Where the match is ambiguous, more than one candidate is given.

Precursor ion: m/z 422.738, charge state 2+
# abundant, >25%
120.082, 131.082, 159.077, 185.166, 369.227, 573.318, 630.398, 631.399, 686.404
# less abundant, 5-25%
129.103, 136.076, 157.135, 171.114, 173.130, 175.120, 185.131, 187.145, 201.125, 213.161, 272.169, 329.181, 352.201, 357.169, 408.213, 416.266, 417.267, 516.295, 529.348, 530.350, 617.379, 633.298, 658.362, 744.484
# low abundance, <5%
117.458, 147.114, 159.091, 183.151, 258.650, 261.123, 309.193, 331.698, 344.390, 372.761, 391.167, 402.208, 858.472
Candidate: SALGFPPR
Certainty: 99%
Modifications: none
Explained intensity: 52%
Cleavages seen: 5 of 7
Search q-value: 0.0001
From protein: Methionine synthase vitamin-B12 independent (DEACI_0215, A0A8S0VYC9)
Order taken from the database: S1-A2
What each peak is: y5 = 573.318, y3 = 369.227, immonium F = 120.082, y6 = 686.404, a2 = 131.082, b2 = 159.077, y4 = 516.295, y1 = 175.120, y3-NH3 = 352.201, internal AL = 185.131, b4 = 329.181, internal AL-CO = 157.135, internal LG = 171.114, y4^2 = 258.650

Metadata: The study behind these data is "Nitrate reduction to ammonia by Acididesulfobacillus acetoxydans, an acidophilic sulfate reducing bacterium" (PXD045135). Species: Acididesulfobacillus acetoxydans. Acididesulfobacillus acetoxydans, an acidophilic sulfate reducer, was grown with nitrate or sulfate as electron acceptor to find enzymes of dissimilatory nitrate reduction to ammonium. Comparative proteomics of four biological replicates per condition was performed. Recorded for this sample: strain: DSM 29876; material: cells; medium: anoxic basal medium with glycerol and yeast extract; time: mid-exponential phase; treatment: nitrate as electron acceptor (20 mM nitrate). Cleavage enzyme: trypsin. MS2 spectra: HCD, acquired on Orbitrap Exploris 480.